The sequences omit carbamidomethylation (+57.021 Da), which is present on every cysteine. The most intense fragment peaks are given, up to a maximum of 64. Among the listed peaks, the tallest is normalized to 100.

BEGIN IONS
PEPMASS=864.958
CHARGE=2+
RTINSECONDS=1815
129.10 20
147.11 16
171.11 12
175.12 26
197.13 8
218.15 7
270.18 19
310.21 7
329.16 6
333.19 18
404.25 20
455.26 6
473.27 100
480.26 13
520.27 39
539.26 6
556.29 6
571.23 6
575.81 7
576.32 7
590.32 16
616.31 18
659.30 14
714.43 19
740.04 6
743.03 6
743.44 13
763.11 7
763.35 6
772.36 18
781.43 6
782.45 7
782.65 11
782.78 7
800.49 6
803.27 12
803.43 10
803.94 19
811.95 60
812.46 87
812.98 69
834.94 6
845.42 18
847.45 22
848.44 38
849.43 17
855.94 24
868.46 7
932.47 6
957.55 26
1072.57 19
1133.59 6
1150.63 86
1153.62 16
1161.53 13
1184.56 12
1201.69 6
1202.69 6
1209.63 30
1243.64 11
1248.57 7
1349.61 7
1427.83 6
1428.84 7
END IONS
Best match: AVVLDHDANIVAVSQR with a sodium ion in place of a proton (+21.982 Da) (unlocalised)
Certainty: 40%
Close rivals: nothing close
Measured neutral mass: 1727.901 Da
Fragment matches: 175.12 (y(1)) | 957.55 (y(9)) | 1072.57 (y(10)) | 1209.63 (y(11)) | 171.11 (b(2)) | 270.18 (b(3)) | 520.27 (b(5)) | 772.36 (b(7)) | 855.94 (parent-H2O^2)

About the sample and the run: The digesting enzyme was trypsin. Recorded with HCD fragmentation (instrument: Q Exactive HF).